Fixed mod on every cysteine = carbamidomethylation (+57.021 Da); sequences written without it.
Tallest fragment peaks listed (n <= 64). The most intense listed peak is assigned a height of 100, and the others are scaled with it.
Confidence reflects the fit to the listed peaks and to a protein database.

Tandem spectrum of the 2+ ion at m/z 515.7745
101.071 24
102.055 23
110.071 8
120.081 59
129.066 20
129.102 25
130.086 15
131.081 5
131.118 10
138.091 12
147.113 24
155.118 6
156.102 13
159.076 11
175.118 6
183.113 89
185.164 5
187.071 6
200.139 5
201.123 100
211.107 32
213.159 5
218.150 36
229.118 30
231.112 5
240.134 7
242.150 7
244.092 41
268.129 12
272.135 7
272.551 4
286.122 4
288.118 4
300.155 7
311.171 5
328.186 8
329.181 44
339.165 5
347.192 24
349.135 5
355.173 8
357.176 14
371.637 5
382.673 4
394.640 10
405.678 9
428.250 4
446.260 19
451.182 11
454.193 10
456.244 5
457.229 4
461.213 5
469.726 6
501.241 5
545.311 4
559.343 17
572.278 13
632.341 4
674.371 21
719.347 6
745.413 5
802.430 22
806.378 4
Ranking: {"EVGADLVEAK": "99%"}
Modified residues: none
Molecular formula: C44H75N11O17
Mass error: +0.2 ppm
Explained intensity: 64%
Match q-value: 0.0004
Organism: Mus musculus
Precursor neutral mass: 1029.534 Da
Order taken from the database: E1-V2
Labelled peaks: y1 147.11 | y2 218.15 | y3 347.19 | y4 446.26 | y5 559.34 | y6 674.37 | y7 745.41 | y8 802.43 | b2 229.12 | b4 357.18 | y1-H2O 129.10 | y1-NH3 130.09 | y2-H2O 200.14 | y3-H2O 329.18 | y4-H2O 428.25 | b2-H2O 211.11 | b3-H2O 268.13 | b4-H2O 339.17 | b5-H2O 454.19 | a1 102.06 | a2 201.12 | GA-CO internal 101.07 | GA internal 129.07 | AD-CO internal 159.08 | LV-CO internal 185.16 | AD internal 187.07 | LV internal 213.16 | GAD internal 244.09 | ADL internal 300.16 | DLV internal 328.19 | DLVE internal 457.23

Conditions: The origin of the sample is Mus musculus. The sample: strain: mdxmTR; material: skeletal muscle. The enzyme used for digestion was trypsin. Which instrument? Q Exactive.